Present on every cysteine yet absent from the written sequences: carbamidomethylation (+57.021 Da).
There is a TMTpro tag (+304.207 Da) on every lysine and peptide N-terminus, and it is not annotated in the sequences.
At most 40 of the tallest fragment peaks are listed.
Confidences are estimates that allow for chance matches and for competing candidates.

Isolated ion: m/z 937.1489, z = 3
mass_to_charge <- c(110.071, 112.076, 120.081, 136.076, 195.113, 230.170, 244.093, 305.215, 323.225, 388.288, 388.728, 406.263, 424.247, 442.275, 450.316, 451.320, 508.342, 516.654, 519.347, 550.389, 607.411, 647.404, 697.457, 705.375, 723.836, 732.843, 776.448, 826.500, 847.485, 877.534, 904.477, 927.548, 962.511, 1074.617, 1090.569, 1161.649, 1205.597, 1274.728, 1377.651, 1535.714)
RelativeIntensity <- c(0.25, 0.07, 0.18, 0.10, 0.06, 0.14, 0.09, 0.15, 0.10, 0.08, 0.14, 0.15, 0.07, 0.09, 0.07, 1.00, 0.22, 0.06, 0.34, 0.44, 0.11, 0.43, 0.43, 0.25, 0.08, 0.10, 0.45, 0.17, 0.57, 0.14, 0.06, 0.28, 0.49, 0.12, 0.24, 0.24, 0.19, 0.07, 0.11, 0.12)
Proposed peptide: TIQEADQDGDSAISFTEFVK - 0.99
Modifications: only the fixed ones
Calculated mass: 2808.4315 Da
Share of listed intensity explained: 74%
From protein: Calcineurin B homologous protein 1 (CHP1, Q99653)
Taxon: Homo sapiens
Neutral mass: 2808.425 Da
Order not shown by the fragments: G9-D10, S11-A12
Labelled peaks:
imm. F	120.08
int DQ	244.09
whole tag	305.22
b1+	406.26
y1+	451.32
b2+	519.35
y2+	550.39
b3+	647.40
y3+	697.46
b4+	776.45
y4+	826.50
b5+	847.49
y5+	927.55
b6+	962.51
y6+	1074.62
b7+	1090.57
y7+	1161.65
b8+	1205.60
y8+	1274.73
b10+	1377.65
b12+	1535.71

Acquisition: Sample organism: Homo sapiens. Experimental condition: strain: HEC-50B; material: cells; time: 12 days culture; extract: phosphopeptides (Fe-NTA enrichment); mixed conditions: wild type and MAPK14 knockout, 2D monolayer and 3D spheroid; fraction: 4. Cleavage enzyme: trypsin. Fragmentation was carried out by HCD, with Orbitrap Exploris 480 as the instrument.